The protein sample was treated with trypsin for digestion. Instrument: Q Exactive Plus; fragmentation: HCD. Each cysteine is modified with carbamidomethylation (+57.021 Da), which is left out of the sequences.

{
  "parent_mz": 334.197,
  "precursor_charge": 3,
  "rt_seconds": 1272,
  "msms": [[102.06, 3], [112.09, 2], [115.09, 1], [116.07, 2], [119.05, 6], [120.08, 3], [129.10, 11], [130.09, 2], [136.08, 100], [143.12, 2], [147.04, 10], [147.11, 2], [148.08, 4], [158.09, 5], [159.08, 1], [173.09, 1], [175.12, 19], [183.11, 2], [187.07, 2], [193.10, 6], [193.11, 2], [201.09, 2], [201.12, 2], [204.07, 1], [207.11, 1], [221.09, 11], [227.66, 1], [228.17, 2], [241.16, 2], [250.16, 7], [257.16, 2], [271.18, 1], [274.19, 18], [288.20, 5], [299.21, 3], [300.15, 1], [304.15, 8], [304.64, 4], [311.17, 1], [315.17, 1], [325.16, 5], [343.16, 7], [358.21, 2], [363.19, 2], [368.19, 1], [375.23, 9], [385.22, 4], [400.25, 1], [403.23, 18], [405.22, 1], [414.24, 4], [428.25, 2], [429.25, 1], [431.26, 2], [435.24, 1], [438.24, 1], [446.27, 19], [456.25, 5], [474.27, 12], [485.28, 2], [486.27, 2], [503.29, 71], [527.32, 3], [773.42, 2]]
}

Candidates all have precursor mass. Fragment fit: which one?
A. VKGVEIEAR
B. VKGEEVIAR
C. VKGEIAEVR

C fits best. How many b and y ions does each candidate match? 4 for A, 4 for B and 8 for C.

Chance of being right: 99%
Fragment assignments: imm(E) 102.06; imm(R-NH3) 112.09; y1-NH3 158.09; y1 175.12; y3-H2O++ 193.11; b2 228.17; y2-NH3 257.16; y2 274.19; internal GEI 300.15; internal KGE 315.17; y3-H2O 385.22; y3 403.23; b4 414.24; y4 474.27; b5 527.32; y7 773.42